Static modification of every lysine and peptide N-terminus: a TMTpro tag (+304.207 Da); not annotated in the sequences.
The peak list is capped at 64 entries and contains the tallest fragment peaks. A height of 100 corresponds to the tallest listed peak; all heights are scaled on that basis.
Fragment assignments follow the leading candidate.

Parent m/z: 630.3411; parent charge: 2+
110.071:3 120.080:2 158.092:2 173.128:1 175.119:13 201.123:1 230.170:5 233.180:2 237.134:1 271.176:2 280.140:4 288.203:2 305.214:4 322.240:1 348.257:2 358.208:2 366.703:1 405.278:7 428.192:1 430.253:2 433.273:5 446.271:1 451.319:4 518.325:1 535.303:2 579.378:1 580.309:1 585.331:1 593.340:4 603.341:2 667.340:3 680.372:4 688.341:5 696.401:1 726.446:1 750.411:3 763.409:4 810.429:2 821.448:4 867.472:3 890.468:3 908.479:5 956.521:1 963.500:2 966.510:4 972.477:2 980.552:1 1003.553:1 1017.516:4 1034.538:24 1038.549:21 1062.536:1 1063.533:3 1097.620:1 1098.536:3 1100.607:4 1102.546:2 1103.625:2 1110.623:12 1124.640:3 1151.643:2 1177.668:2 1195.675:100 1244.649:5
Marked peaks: 120.08: imm. F, 158.09: y1-NH3, 175.12: y1, 271.18: y2-NH3, 288.20: y2, 305.21: whole tag, 358.21: y3-NH3, 405.28: a1, 433.27: b1, 446.27: y4, 580.31: b2, 593.34: y5, 603.34: b3-CH4SO, 667.34: b3, 680.37: y6, 750.41: b4-CH4SO, 763.41: y7-CH4SO, 821.45: b5-CH4SO, 908.48: b6-CH4SO, 972.48: b6
Best candidate: QM[Oxidation]SFASIR
Certainty: high
Mods: oxidation on M2 | Calculated mass: 1258.6664 Da | Precursor mass error: +1.0 ppm | Explained intensity: 23% | Bond coverage: 6 of 7 | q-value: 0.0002 | Taxon: Mus musculus

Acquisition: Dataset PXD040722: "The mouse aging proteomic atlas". The sample was sourced from Mus musculus. Recorded for this sample: strain: C57BL/6J; genotype: wild type; mixed in run: ages 6, 15, 24 and 30 months. Proteins were subjected to digestion with trypsin. Note that the instrument was Orbitrap Fusion Lumos.